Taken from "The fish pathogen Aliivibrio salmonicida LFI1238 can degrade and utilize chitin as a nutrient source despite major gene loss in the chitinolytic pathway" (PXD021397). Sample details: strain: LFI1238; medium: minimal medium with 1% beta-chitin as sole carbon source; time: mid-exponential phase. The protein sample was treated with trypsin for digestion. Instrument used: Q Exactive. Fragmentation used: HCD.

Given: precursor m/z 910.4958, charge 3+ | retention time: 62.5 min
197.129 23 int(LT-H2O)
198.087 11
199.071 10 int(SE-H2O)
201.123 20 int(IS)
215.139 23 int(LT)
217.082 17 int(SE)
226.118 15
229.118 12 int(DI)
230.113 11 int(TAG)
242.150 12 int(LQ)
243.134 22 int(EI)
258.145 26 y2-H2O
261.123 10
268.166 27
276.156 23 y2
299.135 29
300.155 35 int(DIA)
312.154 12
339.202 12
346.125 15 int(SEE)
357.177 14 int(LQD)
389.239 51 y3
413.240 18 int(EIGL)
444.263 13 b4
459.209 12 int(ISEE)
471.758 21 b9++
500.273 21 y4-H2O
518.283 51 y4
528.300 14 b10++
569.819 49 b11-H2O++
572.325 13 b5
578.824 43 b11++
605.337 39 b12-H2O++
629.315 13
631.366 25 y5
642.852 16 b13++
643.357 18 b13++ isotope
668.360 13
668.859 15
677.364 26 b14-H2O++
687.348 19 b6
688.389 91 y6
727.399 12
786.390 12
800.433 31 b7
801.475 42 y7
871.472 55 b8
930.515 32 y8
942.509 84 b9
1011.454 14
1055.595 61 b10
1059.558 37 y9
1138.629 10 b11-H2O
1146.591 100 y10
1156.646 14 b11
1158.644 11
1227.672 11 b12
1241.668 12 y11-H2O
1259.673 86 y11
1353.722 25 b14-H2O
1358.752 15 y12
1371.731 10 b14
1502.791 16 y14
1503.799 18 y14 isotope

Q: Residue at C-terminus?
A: K, lysine.

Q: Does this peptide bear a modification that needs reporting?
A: No, none to report.

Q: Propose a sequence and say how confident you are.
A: KAMLQDIAALTAGSVISEEIGLELEK
Confidence: confident
Could also be: none in contention

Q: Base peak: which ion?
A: The identity of the m/z 1146.591 peak is y10: the last 10 residues (SEEIGLELEK), charge 1+.

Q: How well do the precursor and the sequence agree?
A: Expected m/z 910.4929; deviation +3.2 ppm.

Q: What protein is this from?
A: Chaperonin GroEL (groL1, B6ENX0), residues 286 to 311.